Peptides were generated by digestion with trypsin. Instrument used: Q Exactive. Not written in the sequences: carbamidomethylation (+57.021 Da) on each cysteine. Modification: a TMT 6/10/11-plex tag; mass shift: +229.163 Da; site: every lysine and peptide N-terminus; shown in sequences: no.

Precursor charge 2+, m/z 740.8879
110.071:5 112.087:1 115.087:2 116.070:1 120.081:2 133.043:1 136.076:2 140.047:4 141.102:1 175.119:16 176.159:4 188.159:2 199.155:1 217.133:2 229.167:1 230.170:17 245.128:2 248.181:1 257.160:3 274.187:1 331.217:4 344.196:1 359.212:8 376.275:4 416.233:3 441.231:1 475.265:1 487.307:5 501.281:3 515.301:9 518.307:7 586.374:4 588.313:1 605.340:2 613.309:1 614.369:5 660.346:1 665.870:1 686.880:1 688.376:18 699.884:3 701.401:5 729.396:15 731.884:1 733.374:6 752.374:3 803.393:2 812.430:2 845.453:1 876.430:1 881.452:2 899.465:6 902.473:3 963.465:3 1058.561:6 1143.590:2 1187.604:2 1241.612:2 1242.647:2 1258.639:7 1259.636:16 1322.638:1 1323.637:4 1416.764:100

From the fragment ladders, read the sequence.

Charge 2+ and m/z 740.8879 put the neutral mass of the precursor at 1479.761 Da.

Take water plus a proton (19.018) as the start and read the y series from the C-terminus:
y1 175.119: +156.101 = R
y2 274.187: +99.068 = V
y4 518.307: +244.120 = perhaps F + P, or L/I + M (order unknown)
y5 605.340: +87.033 = S
y6 752.374: +147.034 = M(+15.99)
Last y ion to whole peptide (MH+): 728.39 = an unread stretch

From the N-terminus, the b series, with one proton (1.007) as its origin:
b1 359.212: +358.205 = E with the terminal +229.16
b2 416.233: +57.021 = G
b3 515.301: +99.068 = V
b4 614.369: +99.068 = V
b5 729.396: +115.027 = D
b6 876.430: +147.034 = M(+15.99)
b7 963.465: +87.035 = S

Putting the steps together: EGVVDM[Oxidation]S[244.120]VR. This is not a full sequence.

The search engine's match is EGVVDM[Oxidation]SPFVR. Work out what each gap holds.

- PF: calculated 244.121, observed 244.120
Whole peptide: calculated 1479.759 Da, measured 1479.761.

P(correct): 0.99
Interpreted peaks: 688.376 is y6-CH4SO, 230.170 is tag ion, 175.119 is y1, 729.396 is b5, 515.301 is b3, 359.212 is b1, 518.307 is y4, 899.465 is b7-CH4SO, 1058.561 is y10-CH4SO, 487.307 is a3, 614.369 is b4, 701.401 is a5, 331.217 is a1, 586.374 is a4, 501.281 is y4-NH3, 416.233 is b2, 902.473 is y8-CH4SO, 257.160 is y2-NH3, 752.374 is y6, 963.465 is b7, 1143.590 is b9-CH4SO, 1242.647 is b10-CH4SO, 120.081 is immonium F, 605.340 is y5, 812.430 is b6-CH4SO, 588.313 is y5-NH3, 876.430 is b6, 344.196 is int(PFV), 112.087 is immonium R-NH3, 731.884 is parent-H2O++, 274.187 is y2